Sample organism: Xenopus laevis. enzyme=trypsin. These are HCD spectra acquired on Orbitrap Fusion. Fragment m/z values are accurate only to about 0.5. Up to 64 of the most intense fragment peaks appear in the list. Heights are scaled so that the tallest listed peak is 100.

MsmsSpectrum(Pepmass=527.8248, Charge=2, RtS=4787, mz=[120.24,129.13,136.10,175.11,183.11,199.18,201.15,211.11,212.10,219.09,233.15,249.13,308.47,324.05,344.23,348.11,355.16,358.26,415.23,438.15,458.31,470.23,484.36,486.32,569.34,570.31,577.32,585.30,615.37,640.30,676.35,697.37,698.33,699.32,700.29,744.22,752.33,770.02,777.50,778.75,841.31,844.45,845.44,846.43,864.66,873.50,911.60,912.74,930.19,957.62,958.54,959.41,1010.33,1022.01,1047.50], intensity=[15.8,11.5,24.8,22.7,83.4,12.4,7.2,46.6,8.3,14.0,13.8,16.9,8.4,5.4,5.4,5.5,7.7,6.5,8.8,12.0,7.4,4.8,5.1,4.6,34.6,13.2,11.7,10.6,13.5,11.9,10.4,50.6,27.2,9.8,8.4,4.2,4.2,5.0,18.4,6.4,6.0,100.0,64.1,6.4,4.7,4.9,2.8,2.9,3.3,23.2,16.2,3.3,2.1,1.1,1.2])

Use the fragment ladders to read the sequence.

At charge 2+, a precursor m/z of 527.8248 gives a neutral mass of 1053.635 Da.

y series, read from the C-terminus, starting from water plus a proton (19.018):
y1 175.11: +156.09 = R
y ion 569.34: +394.23 = a gap (residues unknown)
y ion 640.30: +70.96 = A
y ion 697.37: +57.07 = G
y ion 844.45: +147.08 = F
y ion 957.62: +113.17 = L/I
How far from the last y ion to MH+? 97.02 = P

With a proton (1.007) as the starting point, the b ladder from the N-terminus reads:
b2 211.11: +210.10 = a gap, perhaps L/I + P
b3 358.26: +147.15 = F
b4 415.23: +56.97 = G
b5 486.32: +71.09 = A

That gives PLFGA(394.23 Da)R; these steps do not settle the rest. L = Leu or Ile.

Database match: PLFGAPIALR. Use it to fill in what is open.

394.23: PIAL, 394.258 by calculation
Its calculated mass is 1053.634 Da, and the precursor gives 1053.635.

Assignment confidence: 99%
Peak annotations: 120.24 = F immonium, 175.11 = y(1), 183.11 = a(2), 211.11 = b(2), 358.26 = b(3), 415.23 = b(4), 458.31 = a(5), 486.32 = b(5), 569.34 = y(5), 570.31 = y(5) M+1, 640.30 = y(6), 697.37 = y(7), 698.33 = y(7) M+1, 844.45 = y(8), 845.44 = y(8) M+1, 957.62 = y(9), 958.54 = y(9) M+1